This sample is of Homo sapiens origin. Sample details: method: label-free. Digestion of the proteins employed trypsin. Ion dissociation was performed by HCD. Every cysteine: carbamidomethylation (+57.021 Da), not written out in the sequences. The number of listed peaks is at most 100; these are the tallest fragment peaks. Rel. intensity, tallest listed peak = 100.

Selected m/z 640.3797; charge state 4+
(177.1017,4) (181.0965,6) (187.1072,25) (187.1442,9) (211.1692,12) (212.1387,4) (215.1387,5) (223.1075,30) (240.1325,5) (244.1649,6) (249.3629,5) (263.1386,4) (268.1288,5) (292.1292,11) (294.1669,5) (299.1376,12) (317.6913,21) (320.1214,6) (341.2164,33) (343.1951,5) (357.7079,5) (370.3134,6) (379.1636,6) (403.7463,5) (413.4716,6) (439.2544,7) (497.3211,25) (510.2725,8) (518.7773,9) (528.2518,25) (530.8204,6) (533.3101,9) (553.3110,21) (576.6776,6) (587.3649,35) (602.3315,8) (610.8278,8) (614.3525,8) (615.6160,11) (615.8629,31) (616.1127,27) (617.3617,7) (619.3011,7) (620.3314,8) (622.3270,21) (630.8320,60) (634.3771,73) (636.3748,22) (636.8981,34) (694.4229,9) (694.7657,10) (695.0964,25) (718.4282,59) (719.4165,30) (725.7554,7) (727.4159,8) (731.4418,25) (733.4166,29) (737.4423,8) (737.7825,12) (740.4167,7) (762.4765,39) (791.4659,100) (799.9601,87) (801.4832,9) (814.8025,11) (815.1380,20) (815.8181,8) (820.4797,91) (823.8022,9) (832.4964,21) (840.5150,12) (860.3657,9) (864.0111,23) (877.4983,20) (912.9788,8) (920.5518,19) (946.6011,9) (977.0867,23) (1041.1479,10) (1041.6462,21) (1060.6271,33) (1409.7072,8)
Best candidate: VSYQKLLKYYVLNALKHRPPK
Conf.: confident, 99%
Other possibilities: none found
Formula: C122H196N32O28
Calculated monoisotopic mass: 2557.4897 Da
Mass error: +0.0 ppm
Share of listed intensity explained: 61%
Protein match: Pre-mRNA-processing-splicing factor 8 (PRPF8, Q6P2Q9)
Stretches of unproven order: Y3-Q4, A14-L15, P20-K21
Peaks accounted for: 187.11 b2; 244.16 y2; 263.14 internal-YV; 292.13 internal-YQ; 294.17 internal-HR; 317.69 y5++; 341.22 y3; 379.16 internal-SYQ; 497.32 y4; 530.82 y9++; 533.31 internal-YQKL; 587.36 y10++; 615.62 y20++++; 615.86 y20++++ isotope; 616.11 y20++++ 2nd isotope; 617.36 y5-NH3; 634.38 y5; 636.90 y11++; 694.42 y17+++; 718.43 y12++; 719.42 b6; 762.48 y6; 791.47 y19+++; 799.96 y13++; 820.48 y20+++; 832.50 b7; 864.01 y14++; 920.55 y15++; 946.60 y8; 977.09 y16++; 1041.15 y17++; 1041.65 y17++ isotope; 1060.63 y9